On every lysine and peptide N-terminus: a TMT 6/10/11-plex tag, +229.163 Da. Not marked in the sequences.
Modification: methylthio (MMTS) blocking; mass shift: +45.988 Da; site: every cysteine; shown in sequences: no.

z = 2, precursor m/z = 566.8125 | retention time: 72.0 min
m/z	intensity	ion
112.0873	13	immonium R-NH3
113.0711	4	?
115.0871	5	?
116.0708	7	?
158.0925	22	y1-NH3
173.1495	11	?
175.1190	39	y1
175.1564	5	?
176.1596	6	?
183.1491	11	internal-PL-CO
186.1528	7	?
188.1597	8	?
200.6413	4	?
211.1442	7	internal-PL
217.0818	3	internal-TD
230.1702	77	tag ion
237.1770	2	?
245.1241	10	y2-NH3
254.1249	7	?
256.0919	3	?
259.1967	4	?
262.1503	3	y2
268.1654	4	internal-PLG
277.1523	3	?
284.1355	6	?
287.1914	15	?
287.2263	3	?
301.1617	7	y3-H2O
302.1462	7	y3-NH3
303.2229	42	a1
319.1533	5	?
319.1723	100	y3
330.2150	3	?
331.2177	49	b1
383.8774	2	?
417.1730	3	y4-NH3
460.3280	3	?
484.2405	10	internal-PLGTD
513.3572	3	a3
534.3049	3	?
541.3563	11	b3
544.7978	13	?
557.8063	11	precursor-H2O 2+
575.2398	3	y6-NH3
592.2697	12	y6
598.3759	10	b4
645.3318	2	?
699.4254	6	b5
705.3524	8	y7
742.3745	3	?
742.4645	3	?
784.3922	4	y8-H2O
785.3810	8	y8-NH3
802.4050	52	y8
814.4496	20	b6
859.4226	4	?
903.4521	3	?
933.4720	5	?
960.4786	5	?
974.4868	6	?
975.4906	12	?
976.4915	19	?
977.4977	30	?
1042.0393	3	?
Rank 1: TPLGTDGSR
Reliability: 99%
Modified residues: only the fixed ones
Molecular formula: C44[13C]4H82N13[15N]O17
Theoretical neutral mass: 1131.6087 Da
Mass error: +1.5 ppm
Matched intensity: 71%
Bonds covered: 8 of 8
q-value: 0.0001
Source protein: Histidine-rich glycoprotein (HRG, Q28640)
Location: 251-259
Order not shown by the fragments: none

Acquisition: The sample analysed here came from Oryctolagus cuniculus. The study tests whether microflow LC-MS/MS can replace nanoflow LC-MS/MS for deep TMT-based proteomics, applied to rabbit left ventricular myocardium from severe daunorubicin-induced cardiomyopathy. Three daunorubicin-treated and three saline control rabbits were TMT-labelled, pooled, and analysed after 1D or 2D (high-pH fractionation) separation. LV myocardium lysed in SDC/urea, TCEP/MMTS, acetone precipitation, Lys-C/trypsin digestion, TMT 10-plex labelling and pooling, high-pH reversed-phase fractionation, microflow (HALO C18, 1 mm) or nanoflow LC on Q Exactive Plus, positive mode MS2. Sample details: strain: New Zealand White; material: left ventricular myocardium; tmt channels: daunorubicin-treated and saline control, 3 animals each. The digestion used trypsin. How were the ions fragmented? By HCD.